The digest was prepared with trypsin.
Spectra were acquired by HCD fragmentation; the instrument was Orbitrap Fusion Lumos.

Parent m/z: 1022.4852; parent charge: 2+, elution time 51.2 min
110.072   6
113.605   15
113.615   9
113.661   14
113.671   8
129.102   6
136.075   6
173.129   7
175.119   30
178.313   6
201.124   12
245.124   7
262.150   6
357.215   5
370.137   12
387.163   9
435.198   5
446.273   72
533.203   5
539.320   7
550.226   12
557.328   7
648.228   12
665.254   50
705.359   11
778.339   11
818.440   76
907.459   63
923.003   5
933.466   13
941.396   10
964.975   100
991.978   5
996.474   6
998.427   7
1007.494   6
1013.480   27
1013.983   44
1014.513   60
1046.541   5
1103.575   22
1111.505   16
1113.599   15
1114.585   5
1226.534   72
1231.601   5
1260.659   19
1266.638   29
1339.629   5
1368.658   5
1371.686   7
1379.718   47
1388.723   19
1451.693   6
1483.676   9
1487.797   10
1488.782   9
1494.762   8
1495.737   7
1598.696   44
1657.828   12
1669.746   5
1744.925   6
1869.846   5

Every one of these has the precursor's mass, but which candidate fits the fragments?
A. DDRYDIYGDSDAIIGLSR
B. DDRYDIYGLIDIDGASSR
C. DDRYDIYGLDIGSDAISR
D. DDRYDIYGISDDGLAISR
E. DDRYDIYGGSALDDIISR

Candidate C, DDRYDIYGLDIGSDAISR. Tally of matched b and y ions: 18 for A, 21 for B, 27 for C, 22 for D and 18 for E.

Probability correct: 99%
Explained peaks:
964.975 → y17^2+
818.440 → y8
446.273 → y4
1226.534 → b10
907.459 → y16^2+
665.254 → b5
1379.718 → y13
1598.696 → b14
1013.983 → precursor-17^2+
175.119 → y1
1266.638 → y12
1013.480 → precursor-18^2+
1103.575 → y11
1111.505 → b9
933.466 → y9
648.228 → b5-17
201.124 → int IS
1657.828 → y15
550.226 → b4
370.137 → b3-17
778.339 → b6
705.359 → y7
941.396 → b7
387.163 → b3
1483.676 → b13
1494.762 → y14
173.129 → int IS-28
245.124 → y2-17
998.427 → b8
262.150 → y2
136.075 → Y immonium
1339.629 → b11
1669.746 → b15
533.203 → b4-17
1869.846 → b17
435.198 → int DRY
1046.541 → y10